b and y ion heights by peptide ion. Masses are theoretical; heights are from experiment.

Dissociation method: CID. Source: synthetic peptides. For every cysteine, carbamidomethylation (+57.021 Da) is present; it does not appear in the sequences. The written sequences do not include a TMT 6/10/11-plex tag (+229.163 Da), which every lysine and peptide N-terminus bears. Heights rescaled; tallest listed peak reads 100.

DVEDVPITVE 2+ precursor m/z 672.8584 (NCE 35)
247.129 3 y2
348.177 6 y3
558.313 72 y5
787.404 100 b5
997.540 22 b7
1098.588 9 b8

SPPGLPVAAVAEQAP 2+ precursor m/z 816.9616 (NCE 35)
317.202 31 b1
681.413 31 b5
756.389 8 y8
877.534 15 b7
948.572 8 b8
952.510 15 y10
1019.609 23 b9
1118.677 31 b10
1316.721 62 y14
1446.815 100 b13

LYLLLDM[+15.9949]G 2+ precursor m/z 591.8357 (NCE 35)
223.075 31 y2
338.102 78 y3
343.254 7 b1
451.186 54 y4
506.318 19 b2
564.270 30 y5
619.402 39 b3
677.354 7 y6
732.486 100 b4
845.570 96 b5
960.597 28 b6